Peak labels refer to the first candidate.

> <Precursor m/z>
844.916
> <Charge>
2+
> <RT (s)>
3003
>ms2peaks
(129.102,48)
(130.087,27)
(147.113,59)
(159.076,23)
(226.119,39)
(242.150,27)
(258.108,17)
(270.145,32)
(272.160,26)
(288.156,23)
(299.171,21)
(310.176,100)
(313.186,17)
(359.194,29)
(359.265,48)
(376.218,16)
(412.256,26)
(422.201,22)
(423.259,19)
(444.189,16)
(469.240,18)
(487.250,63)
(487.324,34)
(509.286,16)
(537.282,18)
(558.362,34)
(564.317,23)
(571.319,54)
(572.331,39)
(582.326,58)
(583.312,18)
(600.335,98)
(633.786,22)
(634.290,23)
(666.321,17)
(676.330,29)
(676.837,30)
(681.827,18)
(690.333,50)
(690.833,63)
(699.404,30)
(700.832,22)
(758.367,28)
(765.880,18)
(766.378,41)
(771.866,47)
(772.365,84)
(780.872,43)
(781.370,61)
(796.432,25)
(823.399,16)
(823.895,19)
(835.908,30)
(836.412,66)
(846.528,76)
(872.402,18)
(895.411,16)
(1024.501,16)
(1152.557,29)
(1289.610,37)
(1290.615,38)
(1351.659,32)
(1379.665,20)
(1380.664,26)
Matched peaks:
m/z 147.113: y1
m/z 310.176: y2
m/z 423.259: y3
m/z 895.411: y7
m/z 1152.557: y9
m/z 1289.610: y10
m/z 765.880: y12^2
m/z 159.076: b2
m/z 272.160: b3
m/z 537.282: b5
m/z 666.321: b6
m/z 633.786: b11^2
m/z 1379.665: b12
m/z 690.333: b12^2
m/z 771.866: b13^2
m/z 129.102: y1-18
m/z 130.087: y1-17
m/z 700.832: y11-17^2
m/z 681.827: b12-17^2
m/z 509.286: a5
m/z 1351.659: a12
m/z 835.908: prec-18^2
m/z 836.412: prec-17^2
m/z 313.186: internal ALQ
m/z 634.290: b11^2 isotope
m/z 690.833: b12^2 isotope
m/z 772.365: b13^2 isotope
m/z 1290.615: y10 isotope
m/z 1380.664: b12 isotope
ID: SALQHEKEGYTIYK and a sodium ion in place of a proton (+21.982 Da), position not fixed by the fragments (0.90)
Observed mass: 1687.817 Da

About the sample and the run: Species in the dataset: Homo sapiens and Mus musculus. Cleaved with trypsin. The experiment used Q Exactive as its mass spectrometer.